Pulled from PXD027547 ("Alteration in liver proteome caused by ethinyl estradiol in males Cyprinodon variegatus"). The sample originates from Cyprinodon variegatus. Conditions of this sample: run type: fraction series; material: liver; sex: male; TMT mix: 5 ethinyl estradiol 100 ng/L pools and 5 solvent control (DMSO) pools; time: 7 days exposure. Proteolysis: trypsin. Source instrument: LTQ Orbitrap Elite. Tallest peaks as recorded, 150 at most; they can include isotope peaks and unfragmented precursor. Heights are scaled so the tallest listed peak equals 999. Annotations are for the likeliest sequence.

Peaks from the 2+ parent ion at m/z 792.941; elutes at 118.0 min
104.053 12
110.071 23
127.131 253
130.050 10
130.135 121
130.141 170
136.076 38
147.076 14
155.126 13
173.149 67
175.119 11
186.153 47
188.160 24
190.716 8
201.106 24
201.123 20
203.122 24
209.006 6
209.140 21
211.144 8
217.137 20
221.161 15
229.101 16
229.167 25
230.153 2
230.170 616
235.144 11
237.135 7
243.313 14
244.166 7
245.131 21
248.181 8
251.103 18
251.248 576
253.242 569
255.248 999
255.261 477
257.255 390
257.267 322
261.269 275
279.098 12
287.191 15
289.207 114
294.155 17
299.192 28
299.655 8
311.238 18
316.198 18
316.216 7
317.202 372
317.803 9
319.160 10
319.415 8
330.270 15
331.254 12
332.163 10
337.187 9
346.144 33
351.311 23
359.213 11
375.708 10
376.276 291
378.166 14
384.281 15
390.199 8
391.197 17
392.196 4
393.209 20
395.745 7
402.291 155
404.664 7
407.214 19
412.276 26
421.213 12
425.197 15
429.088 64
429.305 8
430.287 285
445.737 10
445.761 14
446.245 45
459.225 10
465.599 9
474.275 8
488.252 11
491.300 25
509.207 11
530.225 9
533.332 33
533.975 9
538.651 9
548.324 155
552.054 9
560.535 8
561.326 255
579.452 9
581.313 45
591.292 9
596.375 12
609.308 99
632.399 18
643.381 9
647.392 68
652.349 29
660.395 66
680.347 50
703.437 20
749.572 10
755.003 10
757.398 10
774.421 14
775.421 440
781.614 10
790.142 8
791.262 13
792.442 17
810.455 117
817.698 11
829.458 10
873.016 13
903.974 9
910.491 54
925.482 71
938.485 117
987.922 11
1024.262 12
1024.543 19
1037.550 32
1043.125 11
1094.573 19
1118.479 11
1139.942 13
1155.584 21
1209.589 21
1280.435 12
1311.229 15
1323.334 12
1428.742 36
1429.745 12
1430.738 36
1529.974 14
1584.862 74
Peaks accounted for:
  376.276 y1
  491.300 y2
  548.324 y3
  647.392 y4
  810.455 y5
  925.482 y6
  1024.543 y7
  1155.584 y8
  317.202 b1
  430.287 b2
  561.326 b3
  660.395 b4
  775.421 b5
  938.485 b6
  1037.550 b7
  1094.573 b8
  474.275 y2-NH3
  412.276 b2-H2O
  289.207 a1
  402.291 a2
  533.332 a3
  632.399 a4
  910.491 a6
  1584.862 prec
  346.144 MVD internal
  378.166 VDY internal
  459.225 IMVD internal
  509.207 MVDY internal
  104.053 imm. M
  136.076 imm. Y
  230.170 tag ion
  127.131 reporter
  130.135 reporter
  130.141 reporter
Top hit: [+229.1629]-SIMVDYVGDK[+229.1629]
Match probability: 0.99
Intensity explained: 44%; Bonds covered: 9 of 9; Protein match: Nucleolin (A0A3Q2CX89); Residues: 427-436; Stretches of unproven order: none